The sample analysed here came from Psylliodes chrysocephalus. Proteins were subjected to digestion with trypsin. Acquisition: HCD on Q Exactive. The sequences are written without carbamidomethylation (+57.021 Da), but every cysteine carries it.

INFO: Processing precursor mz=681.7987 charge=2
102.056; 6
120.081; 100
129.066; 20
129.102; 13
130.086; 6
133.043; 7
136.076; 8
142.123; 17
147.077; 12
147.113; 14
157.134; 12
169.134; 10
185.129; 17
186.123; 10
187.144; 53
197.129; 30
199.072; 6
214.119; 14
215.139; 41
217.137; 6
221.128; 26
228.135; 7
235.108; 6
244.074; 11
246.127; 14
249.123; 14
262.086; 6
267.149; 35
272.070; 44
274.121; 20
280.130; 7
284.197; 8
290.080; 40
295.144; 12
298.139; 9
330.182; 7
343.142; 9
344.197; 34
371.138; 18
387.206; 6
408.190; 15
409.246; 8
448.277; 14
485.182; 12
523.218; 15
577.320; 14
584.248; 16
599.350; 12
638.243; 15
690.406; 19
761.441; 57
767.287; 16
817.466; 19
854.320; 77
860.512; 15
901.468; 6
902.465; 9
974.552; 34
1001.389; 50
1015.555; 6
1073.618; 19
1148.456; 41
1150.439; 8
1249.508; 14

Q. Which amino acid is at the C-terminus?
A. It is lysine (K).

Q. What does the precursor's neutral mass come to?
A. (m/z − 1.00728) × 2 = 1361.583 Da.

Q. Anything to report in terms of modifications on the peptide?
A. No modifications to list.

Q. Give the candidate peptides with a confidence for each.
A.
1. ITFFSEDDCTK (99%)

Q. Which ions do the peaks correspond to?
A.
102.056 immonium E
120.081 immonium F
129.102 y1-H2O+
130.086 y1-NH3+
133.043 immonium C(cam)
147.113 y1+
187.144 a2+
197.129 b2-H2O+
215.139 b2+
221.128 int. TF-CO
235.108 int. FS
244.074 int. CT-H2O
249.123 int. TF
262.086 int. CT
267.149 int. FF-CO
295.144 int. FF
344.197 b3-H2O+
408.190 y3+
523.218 y4+
638.243 y5+
767.287 y6+
854.320 y7+
1001.389 y8+
1148.456 y9+
1249.508 y10+

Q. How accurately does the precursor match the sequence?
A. The expected m/z is 681.7977, making the error +1.4 ppm.

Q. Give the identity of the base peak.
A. The ion observed at m/z 120.081 is immonium F. It represents the immonium ion of phenylalanine.

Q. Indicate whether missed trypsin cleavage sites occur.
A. Count: 0.